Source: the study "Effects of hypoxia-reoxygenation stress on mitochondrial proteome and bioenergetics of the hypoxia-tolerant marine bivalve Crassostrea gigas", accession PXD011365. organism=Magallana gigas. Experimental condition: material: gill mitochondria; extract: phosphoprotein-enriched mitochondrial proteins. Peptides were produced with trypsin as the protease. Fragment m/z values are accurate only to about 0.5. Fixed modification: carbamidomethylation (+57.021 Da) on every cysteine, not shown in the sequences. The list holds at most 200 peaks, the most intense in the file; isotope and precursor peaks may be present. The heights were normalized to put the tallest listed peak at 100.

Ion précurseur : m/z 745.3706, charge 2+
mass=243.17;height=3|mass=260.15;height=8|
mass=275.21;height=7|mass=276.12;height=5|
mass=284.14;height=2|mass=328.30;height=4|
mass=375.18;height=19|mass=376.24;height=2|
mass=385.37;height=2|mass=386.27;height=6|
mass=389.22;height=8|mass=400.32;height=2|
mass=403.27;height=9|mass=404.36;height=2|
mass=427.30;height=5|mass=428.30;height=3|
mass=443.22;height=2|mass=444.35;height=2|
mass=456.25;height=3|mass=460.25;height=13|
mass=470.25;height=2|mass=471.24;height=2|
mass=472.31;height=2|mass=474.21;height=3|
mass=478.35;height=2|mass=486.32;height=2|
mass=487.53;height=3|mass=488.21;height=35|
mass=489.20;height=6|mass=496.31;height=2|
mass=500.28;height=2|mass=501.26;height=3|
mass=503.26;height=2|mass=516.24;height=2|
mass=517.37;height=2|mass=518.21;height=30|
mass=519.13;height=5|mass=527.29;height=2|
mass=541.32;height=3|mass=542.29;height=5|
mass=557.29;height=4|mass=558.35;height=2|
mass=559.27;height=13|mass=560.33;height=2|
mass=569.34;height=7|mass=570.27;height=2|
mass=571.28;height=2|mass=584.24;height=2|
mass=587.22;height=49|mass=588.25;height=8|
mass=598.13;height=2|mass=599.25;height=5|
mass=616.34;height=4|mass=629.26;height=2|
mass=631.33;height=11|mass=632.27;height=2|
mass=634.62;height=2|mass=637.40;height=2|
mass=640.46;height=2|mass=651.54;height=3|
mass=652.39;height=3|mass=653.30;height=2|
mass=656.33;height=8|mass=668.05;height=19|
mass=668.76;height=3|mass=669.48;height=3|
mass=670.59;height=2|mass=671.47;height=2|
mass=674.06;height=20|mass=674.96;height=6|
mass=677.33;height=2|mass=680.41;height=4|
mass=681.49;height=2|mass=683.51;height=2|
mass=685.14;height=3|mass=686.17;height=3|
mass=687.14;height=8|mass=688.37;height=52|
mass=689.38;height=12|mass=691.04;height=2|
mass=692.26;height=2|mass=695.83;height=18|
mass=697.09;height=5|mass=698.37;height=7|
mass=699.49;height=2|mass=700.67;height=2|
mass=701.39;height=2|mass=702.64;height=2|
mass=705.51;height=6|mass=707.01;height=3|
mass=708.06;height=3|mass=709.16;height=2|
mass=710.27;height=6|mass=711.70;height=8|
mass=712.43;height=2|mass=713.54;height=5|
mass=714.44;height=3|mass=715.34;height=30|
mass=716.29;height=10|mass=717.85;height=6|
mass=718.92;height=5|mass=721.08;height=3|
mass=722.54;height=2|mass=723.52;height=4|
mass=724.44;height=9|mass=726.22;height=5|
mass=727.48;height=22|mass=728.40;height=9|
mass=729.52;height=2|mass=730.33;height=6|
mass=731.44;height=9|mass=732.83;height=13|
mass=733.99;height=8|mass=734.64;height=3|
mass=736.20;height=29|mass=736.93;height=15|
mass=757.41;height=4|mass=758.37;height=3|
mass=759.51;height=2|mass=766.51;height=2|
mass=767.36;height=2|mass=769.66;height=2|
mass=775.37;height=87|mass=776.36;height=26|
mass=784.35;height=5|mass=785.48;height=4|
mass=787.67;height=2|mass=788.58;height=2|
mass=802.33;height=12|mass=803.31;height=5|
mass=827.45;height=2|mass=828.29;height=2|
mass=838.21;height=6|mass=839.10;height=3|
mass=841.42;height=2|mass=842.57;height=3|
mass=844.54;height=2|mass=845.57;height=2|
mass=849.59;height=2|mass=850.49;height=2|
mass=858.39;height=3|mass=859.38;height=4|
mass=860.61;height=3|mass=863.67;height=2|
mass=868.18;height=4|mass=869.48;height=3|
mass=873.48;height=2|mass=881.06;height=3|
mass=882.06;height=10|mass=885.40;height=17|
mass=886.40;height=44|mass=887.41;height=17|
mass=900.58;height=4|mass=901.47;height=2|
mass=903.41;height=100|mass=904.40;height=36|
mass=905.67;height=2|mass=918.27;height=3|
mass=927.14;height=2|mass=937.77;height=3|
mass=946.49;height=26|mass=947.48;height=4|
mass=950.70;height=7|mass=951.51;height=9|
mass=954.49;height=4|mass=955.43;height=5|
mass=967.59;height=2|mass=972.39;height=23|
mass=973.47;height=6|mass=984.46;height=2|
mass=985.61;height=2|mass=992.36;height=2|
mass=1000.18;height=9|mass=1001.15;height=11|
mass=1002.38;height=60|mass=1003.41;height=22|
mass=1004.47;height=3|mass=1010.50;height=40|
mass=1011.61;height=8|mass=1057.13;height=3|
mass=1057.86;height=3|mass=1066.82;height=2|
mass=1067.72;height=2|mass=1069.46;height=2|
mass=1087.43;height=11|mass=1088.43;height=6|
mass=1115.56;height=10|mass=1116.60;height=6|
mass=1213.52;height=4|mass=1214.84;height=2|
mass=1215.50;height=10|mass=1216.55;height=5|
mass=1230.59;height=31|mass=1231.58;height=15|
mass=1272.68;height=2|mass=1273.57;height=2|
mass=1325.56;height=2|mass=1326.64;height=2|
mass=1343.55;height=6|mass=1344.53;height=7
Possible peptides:
* VCDLVQSGIDQGAK 0.99
Modifications: only the fixed ones; Formula: C61H104N18O23S; Theoretical neutral mass: 1488.7242 Da; Matched intensity: 60%; Neutral mass: 1488.727 Da; Residues the ladder does not order: G12-A13
Fragment assignments: 903.41 = y9, 775.37 = y8, 1002.38 = y10, 688.37 = y7, 587.22 = b5, 886.40 = y9-NH3, 904.40 = y9 isotope, 488.21 = b4, 1230.59 = y12, 715.34 = b6, 518.21 = y5, 736.20 = parent-H2O++, 776.36 = y8 isotope, 972.39 = b9, 1003.41 = y10 isotope, 375.18 = b3, 695.83 = y13++, 885.40 = y9-H2O, 887.41 = y9-NH3 isotope, 1231.58 = y12 isotope, 559.27 = a5, 460.25 = a4, 689.38 = y7 isotope, 802.33 = b7, 1087.43 = b10, 631.33 = y6, 716.29 = b6 isotope, 1115.56 = y11, 1215.50 = b11, 403.27 = y4, 260.15 = b2, 588.25 = b5 isotope, 698.37 = b6-NH3, 275.21 = y3, 973.47 = b9 isotope, 1116.60 = y11 isotope, 489.20 = b4 isotope, 1088.43 = b10 isotope, 1343.55 = b13, 784.35 = b7-H2O, 1216.55 = b11 isotope, 955.43 = b9-NH3, 519.13 = y5 isotope, 803.31 = b7 isotope, 859.38 = b8, 954.49 = b9-H2O, 1213.52 = y12-NH3, 470.25 = b4-H2O, 404.36 = y4 isotope, 699.49 = b6-NH3 isotope, 632.27 = y6 isotope, 376.24 = b3 isotope